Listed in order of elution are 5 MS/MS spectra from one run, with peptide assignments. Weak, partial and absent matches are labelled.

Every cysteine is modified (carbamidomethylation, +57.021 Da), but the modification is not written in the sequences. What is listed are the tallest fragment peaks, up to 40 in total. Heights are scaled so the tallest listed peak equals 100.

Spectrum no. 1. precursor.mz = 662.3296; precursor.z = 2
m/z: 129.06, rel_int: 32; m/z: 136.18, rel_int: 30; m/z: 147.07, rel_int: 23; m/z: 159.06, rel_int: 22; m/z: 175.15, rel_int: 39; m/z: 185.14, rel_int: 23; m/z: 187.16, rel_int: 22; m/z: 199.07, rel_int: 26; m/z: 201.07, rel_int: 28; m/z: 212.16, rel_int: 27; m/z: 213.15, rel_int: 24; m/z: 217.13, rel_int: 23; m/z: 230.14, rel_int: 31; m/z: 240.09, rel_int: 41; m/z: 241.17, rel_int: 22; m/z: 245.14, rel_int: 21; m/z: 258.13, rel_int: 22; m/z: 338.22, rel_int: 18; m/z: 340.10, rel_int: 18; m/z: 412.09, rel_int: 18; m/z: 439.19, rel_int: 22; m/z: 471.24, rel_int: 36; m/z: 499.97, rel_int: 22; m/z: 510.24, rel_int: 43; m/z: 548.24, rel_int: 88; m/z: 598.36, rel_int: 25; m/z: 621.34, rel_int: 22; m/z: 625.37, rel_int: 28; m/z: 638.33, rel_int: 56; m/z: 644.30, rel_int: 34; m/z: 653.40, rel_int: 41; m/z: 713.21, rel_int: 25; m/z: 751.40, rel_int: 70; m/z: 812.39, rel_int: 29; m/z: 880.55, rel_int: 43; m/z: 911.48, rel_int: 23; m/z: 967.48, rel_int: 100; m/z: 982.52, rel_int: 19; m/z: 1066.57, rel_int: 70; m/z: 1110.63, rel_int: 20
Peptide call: QEVSELQATYR
Probability correct: 99%
Other contenders: none
Intensity explained: 52% | Precursor neutral mass: 1322.645 Da | Specificity: one end was not made by the enzyme
Identified fragments:
m/z: 129.06, rel_int: 32, assignment: ?; m/z: 136.18, rel_int: 30, assignment: immonium Y; m/z: 147.07, rel_int: 23, assignment: ?; m/z: 159.06, rel_int: 22, assignment: ?; m/z: 175.15, rel_int: 39, assignment: y1; m/z: 185.14, rel_int: 23, assignment: ?; m/z: 187.16, rel_int: 22, assignment: ?; m/z: 199.07, rel_int: 26, assignment: ?; m/z: 201.07, rel_int: 28, assignment: ?; m/z: 212.16, rel_int: 27, assignment: ?; m/z: 213.15, rel_int: 24, assignment: ?; m/z: 217.13, rel_int: 23, assignment: ?; m/z: 230.14, rel_int: 31, assignment: a2; m/z: 240.09, rel_int: 41, assignment: b2-H2O; m/z: 241.17, rel_int: 22, assignment: ?; m/z: 245.14, rel_int: 21, assignment: ?; m/z: 258.13, rel_int: 22, assignment: b2; m/z: 338.22, rel_int: 18, assignment: y2; m/z: 340.10, rel_int: 18, assignment: b3-NH3; m/z: 412.09, rel_int: 18, assignment: ?; m/z: 439.19, rel_int: 22, assignment: y3; m/z: 471.24, rel_int: 36, assignment: ?; m/z: 499.97, rel_int: 22, assignment: ?; m/z: 510.24, rel_int: 43, assignment: y4; m/z: 548.24, rel_int: 88, assignment: ?; m/z: 598.36, rel_int: 25, assignment: y10++; m/z: 621.34, rel_int: 22, assignment: y5-NH3; m/z: 625.37, rel_int: 28, assignment: ?; m/z: 638.33, rel_int: 56, assignment: y5; m/z: 644.30, rel_int: 34, assignment: ?; m/z: 653.40, rel_int: 41, assignment: prec-H2O++; m/z: 713.21, rel_int: 25, assignment: ?; m/z: 751.40, rel_int: 70, assignment: y6; m/z: 812.39, rel_int: 29, assignment: ?; m/z: 880.55, rel_int: 43, assignment: y7; m/z: 911.48, rel_int: 23, assignment: ?; m/z: 967.48, rel_int: 100, assignment: y8; m/z: 982.52, rel_int: 19, assignment: ?; m/z: 1066.57, rel_int: 70, assignment: y9; m/z: 1110.63, rel_int: 20, assignment: ?

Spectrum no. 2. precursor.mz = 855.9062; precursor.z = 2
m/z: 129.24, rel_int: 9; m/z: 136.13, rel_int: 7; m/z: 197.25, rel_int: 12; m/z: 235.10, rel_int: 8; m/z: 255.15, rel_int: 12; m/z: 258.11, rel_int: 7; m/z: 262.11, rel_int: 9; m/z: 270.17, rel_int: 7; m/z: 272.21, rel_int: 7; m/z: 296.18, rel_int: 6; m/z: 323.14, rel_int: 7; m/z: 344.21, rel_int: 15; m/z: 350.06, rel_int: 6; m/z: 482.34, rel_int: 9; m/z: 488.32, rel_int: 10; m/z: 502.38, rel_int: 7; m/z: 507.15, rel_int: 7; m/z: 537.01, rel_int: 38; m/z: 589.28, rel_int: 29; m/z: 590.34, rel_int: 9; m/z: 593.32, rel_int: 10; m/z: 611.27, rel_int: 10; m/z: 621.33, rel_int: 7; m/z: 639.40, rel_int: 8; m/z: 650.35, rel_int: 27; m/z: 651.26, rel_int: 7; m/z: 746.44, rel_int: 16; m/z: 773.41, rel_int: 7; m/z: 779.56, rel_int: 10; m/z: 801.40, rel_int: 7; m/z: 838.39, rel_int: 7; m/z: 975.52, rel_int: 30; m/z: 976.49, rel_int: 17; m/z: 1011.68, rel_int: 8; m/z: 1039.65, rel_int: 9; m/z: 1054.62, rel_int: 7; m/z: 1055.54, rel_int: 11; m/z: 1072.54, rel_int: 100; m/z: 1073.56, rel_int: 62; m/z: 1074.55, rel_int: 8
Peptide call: N[Deamidated]DIASHPPVEGSYAPR
Probability correct: 95%
Other contenders: none
Intensity explained: 68% | Precursor neutral mass: 1709.798 Da
Identified fragments:
m/z: 129.24, rel_int: 9, assignment: ?; m/z: 136.13, rel_int: 7, assignment: immonium Y; m/z: 197.25, rel_int: 12, assignment: ?; m/z: 235.10, rel_int: 8, assignment: ?; m/z: 255.15, rel_int: 12, assignment: y2-NH3; m/z: 258.11, rel_int: 7, assignment: ?; m/z: 262.11, rel_int: 9, assignment: ?; m/z: 270.17, rel_int: 7, assignment: ?; m/z: 272.21, rel_int: 7, assignment: y2; m/z: 296.18, rel_int: 6, assignment: ?; m/z: 323.14, rel_int: 7, assignment: ?; m/z: 344.21, rel_int: 15, assignment: b3; m/z: 350.06, rel_int: 6, assignment: ?; m/z: 482.34, rel_int: 9, assignment: ?; m/z: 488.32, rel_int: 10, assignment: y4-H2O or y9++; m/z: 502.38, rel_int: 7, assignment: b5; m/z: 507.15, rel_int: 7, assignment: ?; m/z: 537.01, rel_int: 38, assignment: y10++; m/z: 589.28, rel_int: 29, assignment: ?; m/z: 590.34, rel_int: 9, assignment: ?; m/z: 593.32, rel_int: 10, assignment: y5; m/z: 611.27, rel_int: 10, assignment: a6; m/z: 621.33, rel_int: 7, assignment: b6-H2O; m/z: 639.40, rel_int: 8, assignment: b6; m/z: 650.35, rel_int: 27, assignment: y6; m/z: 651.26, rel_int: 7, assignment: y6 isotope; m/z: 746.44, rel_int: 16, assignment: ?; m/z: 773.41, rel_int: 7, assignment: ?; m/z: 779.56, rel_int: 10, assignment: y7; m/z: 801.40, rel_int: 7, assignment: ?; m/z: 838.39, rel_int: 7, assignment: ?; m/z: 975.52, rel_int: 30, assignment: y9; m/z: 976.49, rel_int: 17, assignment: y9 isotope; m/z: 1011.68, rel_int: 8, assignment: ?; m/z: 1039.65, rel_int: 9, assignment: ?; m/z: 1054.62, rel_int: 7, assignment: y10-H2O; m/z: 1055.54, rel_int: 11, assignment: y10-NH3; m/z: 1072.54, rel_int: 100, assignment: y10; m/z: 1073.56, rel_int: 62, assignment: y10 isotope; m/z: 1074.55, rel_int: 8, assignment: ?

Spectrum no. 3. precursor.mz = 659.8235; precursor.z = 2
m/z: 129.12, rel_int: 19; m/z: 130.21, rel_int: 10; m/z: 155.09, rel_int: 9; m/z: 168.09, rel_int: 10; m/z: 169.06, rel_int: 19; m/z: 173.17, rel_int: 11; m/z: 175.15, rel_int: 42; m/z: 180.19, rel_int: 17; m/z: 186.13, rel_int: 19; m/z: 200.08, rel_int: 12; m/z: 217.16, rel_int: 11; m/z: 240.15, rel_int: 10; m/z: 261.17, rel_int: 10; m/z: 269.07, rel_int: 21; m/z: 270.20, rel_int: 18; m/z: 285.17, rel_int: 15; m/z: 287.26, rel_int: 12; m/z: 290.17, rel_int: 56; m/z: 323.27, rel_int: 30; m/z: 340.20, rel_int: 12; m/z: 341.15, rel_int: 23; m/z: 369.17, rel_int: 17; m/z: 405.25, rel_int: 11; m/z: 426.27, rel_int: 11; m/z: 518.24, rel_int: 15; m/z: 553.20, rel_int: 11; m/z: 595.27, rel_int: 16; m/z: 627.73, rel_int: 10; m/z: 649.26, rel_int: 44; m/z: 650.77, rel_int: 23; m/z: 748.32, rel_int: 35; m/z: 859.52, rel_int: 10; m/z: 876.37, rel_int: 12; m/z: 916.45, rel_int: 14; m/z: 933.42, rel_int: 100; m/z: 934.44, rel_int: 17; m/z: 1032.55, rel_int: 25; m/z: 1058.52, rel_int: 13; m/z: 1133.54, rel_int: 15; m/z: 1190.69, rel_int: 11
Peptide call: QGTVGQVMLDDR
Probability correct: 99%
Other contenders: none
Intensity explained: 68% | Precursor neutral mass: 1317.632 Da | Specificity: one end was not made by the enzyme
Identified fragments:
m/z: 129.12, rel_int: 19, assignment: ?; m/z: 130.21, rel_int: 10, assignment: ?; m/z: 155.09, rel_int: 9, assignment: ?; m/z: 168.09, rel_int: 10, assignment: b2-H2O; m/z: 169.06, rel_int: 19, assignment: b2-NH3; m/z: 173.17, rel_int: 11, assignment: ?; m/z: 175.15, rel_int: 42, assignment: y1; m/z: 180.19, rel_int: 17, assignment: ?; m/z: 186.13, rel_int: 19, assignment: b2; m/z: 200.08, rel_int: 12, assignment: ?; m/z: 217.16, rel_int: 11, assignment: ?; m/z: 240.15, rel_int: 10, assignment: ?; m/z: 261.17, rel_int: 10, assignment: ?; m/z: 269.07, rel_int: 21, assignment: b3-H2O; m/z: 270.20, rel_int: 18, assignment: ?; m/z: 285.17, rel_int: 15, assignment: ?; m/z: 287.26, rel_int: 12, assignment: b3; m/z: 290.17, rel_int: 56, assignment: y2; m/z: 323.27, rel_int: 30, assignment: ?; m/z: 340.20, rel_int: 12, assignment: ?; m/z: 341.15, rel_int: 23, assignment: ?; m/z: 369.17, rel_int: 17, assignment: b4-NH3; m/z: 405.25, rel_int: 11, assignment: y3; m/z: 426.27, rel_int: 11, assignment: b5-NH3; m/z: 518.24, rel_int: 15, assignment: y4; m/z: 553.20, rel_int: 11, assignment: b6-H2O; m/z: 595.27, rel_int: 16, assignment: ?; m/z: 627.73, rel_int: 10, assignment: ?; m/z: 649.26, rel_int: 44, assignment: y5; m/z: 650.77, rel_int: 23, assignment: prec-H2O++; m/z: 748.32, rel_int: 35, assignment: y6; m/z: 859.52, rel_int: 10, assignment: ?; m/z: 876.37, rel_int: 12, assignment: y7; m/z: 916.45, rel_int: 14, assignment: y8-NH3; m/z: 933.42, rel_int: 100, assignment: y8; m/z: 934.44, rel_int: 17, assignment: y8 isotope; m/z: 1032.55, rel_int: 25, assignment: y9; m/z: 1058.52, rel_int: 13, assignment: ?; m/z: 1133.54, rel_int: 15, assignment: y10; m/z: 1190.69, rel_int: 11, assignment: y11

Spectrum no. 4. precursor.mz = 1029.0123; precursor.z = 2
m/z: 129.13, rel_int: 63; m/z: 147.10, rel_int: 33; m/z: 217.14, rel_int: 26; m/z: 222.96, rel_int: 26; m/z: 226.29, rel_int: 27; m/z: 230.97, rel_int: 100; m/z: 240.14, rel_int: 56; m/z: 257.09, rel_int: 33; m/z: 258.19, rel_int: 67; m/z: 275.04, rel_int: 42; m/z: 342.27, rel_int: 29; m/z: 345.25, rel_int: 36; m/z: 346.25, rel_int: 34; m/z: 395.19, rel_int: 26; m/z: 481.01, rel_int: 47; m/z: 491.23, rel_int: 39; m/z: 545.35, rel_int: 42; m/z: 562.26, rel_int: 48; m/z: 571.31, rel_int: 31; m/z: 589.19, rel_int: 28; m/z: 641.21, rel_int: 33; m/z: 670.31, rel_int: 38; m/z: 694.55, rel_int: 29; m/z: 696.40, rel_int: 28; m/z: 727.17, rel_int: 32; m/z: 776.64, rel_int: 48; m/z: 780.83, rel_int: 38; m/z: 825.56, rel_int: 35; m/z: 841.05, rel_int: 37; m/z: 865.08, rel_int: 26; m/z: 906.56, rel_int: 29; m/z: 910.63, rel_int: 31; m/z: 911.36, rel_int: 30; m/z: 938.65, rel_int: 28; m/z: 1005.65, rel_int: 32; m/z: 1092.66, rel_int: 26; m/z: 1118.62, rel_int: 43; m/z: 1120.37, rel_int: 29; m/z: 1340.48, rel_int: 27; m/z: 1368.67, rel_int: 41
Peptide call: DKTDEVHLLNDTLASEQK at M+1
Probability correct: 99%
Other contenders: none
Intensity explained: 43% | Precursor neutral mass: 2056.010 Da (M+1 peak)
Identified fragments:
m/z: 129.13, rel_int: 63, assignment: y1-H2O; m/z: 147.10, rel_int: 33, assignment: y1; m/z: 217.14, rel_int: 26, assignment: ?; m/z: 222.96, rel_int: 26, assignment: ?; m/z: 226.29, rel_int: 27, assignment: b2-H2O; m/z: 230.97, rel_int: 100, assignment: ?; m/z: 240.14, rel_int: 56, assignment: ?; m/z: 257.09, rel_int: 33, assignment: y2-H2O; m/z: 258.19, rel_int: 67, assignment: ?; m/z: 275.04, rel_int: 42, assignment: y2; m/z: 342.27, rel_int: 29, assignment: ?; m/z: 345.25, rel_int: 36, assignment: b3; m/z: 346.25, rel_int: 34, assignment: ?; m/z: 395.19, rel_int: 26, assignment: ?; m/z: 481.01, rel_int: 47, assignment: ?; m/z: 491.23, rel_int: 39, assignment: y4; m/z: 545.35, rel_int: 42, assignment: ?; m/z: 562.26, rel_int: 48, assignment: y5; m/z: 571.31, rel_int: 31, assignment: b5-H2O; m/z: 589.19, rel_int: 28, assignment: b5; m/z: 641.21, rel_int: 33, assignment: ?; m/z: 670.31, rel_int: 38, assignment: b6-H2O; m/z: 694.55, rel_int: 29, assignment: ?; m/z: 696.40, rel_int: 28, assignment: ?; m/z: 727.17, rel_int: 32, assignment: ?; m/z: 776.64, rel_int: 48, assignment: y7; m/z: 780.83, rel_int: 38, assignment: ?; m/z: 825.56, rel_int: 35, assignment: b7; m/z: 841.05, rel_int: 37, assignment: ?; m/z: 865.08, rel_int: 26, assignment: ?; m/z: 906.56, rel_int: 29, assignment: ?; m/z: 910.63, rel_int: 31, assignment: ?; m/z: 911.36, rel_int: 30, assignment: ?; m/z: 938.65, rel_int: 28, assignment: b8; m/z: 1005.65, rel_int: 32, assignment: y9; m/z: 1092.66, rel_int: 26, assignment: ?; m/z: 1118.62, rel_int: 43, assignment: y10; m/z: 1120.37, rel_int: 29, assignment: ?; m/z: 1340.48, rel_int: 27, assignment: ?; m/z: 1368.67, rel_int: 41, assignment: y12

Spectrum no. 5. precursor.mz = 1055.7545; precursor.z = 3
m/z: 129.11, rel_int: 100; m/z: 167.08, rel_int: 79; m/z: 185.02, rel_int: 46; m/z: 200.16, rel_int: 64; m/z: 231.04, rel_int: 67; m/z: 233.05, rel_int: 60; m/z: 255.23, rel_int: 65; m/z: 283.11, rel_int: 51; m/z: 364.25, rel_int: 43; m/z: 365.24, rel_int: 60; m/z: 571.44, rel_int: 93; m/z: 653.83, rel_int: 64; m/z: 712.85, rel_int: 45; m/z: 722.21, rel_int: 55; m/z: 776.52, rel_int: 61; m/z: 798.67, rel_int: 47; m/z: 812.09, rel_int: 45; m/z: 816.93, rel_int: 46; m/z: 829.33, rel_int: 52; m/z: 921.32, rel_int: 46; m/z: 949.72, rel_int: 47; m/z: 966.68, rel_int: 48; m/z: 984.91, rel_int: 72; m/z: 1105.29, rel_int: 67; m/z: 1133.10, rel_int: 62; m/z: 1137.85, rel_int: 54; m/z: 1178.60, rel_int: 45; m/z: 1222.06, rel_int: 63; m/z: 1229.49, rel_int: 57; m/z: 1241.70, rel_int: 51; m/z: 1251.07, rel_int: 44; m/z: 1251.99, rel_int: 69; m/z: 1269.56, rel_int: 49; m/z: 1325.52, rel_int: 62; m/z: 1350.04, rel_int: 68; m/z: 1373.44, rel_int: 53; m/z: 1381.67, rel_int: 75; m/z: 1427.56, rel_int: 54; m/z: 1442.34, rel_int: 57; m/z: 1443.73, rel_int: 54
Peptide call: not identified
Precursor neutral mass: 3164.242 Da

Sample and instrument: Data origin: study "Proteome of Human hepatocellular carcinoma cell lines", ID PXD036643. Derived from Homo sapiens. Cells lysed in T-PER with sonication, FASP trypsin digestion, high-pH reversed-phase tip fractionation into six fractions; nanoLC C18 80-min gradient on Orbitrap Fusion Lumos, DDA with HCD and ion-trap MS2. Recorded for this sample: run type: fraction series; strain: HCCLM3; material: cultured cells; health: hepatocellular carcinoma; medium: DMEM with 10% fetal bovine serum; extract: whole-cell lysate tryptic peptides, high-pH reversed-phase fractionated; fraction: 2. Protease: trypsin. MS/MS fragmentation: HCD. Fragments were measured at unit resolution, so match them within 0.5 m/z.